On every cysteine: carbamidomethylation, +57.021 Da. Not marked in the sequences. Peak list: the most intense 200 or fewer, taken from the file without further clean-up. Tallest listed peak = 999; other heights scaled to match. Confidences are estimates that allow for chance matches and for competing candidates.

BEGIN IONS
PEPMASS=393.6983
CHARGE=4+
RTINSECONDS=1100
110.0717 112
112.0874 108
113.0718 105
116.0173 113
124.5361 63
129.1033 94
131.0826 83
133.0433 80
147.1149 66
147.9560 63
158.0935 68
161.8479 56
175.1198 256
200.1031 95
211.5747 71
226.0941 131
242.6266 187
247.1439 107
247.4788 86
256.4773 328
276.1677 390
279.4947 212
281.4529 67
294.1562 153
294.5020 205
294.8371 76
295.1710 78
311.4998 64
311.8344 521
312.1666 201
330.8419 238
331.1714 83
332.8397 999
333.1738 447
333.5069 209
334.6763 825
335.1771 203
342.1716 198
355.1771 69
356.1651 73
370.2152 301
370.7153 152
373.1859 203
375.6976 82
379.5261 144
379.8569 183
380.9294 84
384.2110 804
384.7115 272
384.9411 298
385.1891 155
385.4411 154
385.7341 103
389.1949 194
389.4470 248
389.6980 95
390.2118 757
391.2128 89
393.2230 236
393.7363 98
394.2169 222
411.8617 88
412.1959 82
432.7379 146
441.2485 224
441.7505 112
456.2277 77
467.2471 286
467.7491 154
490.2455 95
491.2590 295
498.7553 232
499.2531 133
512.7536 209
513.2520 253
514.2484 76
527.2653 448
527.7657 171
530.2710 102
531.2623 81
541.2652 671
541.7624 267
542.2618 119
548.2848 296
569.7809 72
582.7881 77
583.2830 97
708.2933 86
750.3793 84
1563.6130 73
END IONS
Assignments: 110.07: Imm-H, 112.09: Imm-R-NH3, 133.04: Imm-C(cam), 158.09: y1-NH3, 175.12: y1, 256.48: b6^3, 276.17: y2, 334.68: b5^2, 335.18: b5^2 M+1, 342.17: b8^3, 373.19: y3-NH3, 375.70: b6-NH3^2, 384.21: b6^2, 384.71: b6^2 M+1, 389.19: prec-H2O^4, 389.45: prec-NH3^4, 389.70: prec-NH3^4 M+1, 390.21: y3, 391.21: y3 M+1, 432.74: b7^2, 491.26: y4, 512.75: b8^2, 513.25: b8^2 M+1, 530.27: y5-H2O, 541.27: b9^2, 541.76: b9^2 M+1, 542.26: b9^2 M+2, 548.28: y5, 582.79: b10-H2O^2
First choice: MRSHRVPCGTNTR, probability 99%
Chemical formula: C61H106N26O19S2
Precursor mass error: +4.6 ppm
Share of listed intensity explained: 44%
Bond coverage: 8 of 12
Protein: Titin (TTN, A0ABM5EUM0)
Position in protein: 34453-34465
Order not fixed by the main ion series: M1-R5

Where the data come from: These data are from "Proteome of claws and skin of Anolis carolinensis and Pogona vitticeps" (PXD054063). Species in the dataset: Anolis carolinensis and Pogona vitticeps. The sample: material: back skin. The peptides come from proteins digested with trypsin. Instrument: Orbitrap Exploris 480 (fragmentation by HCD).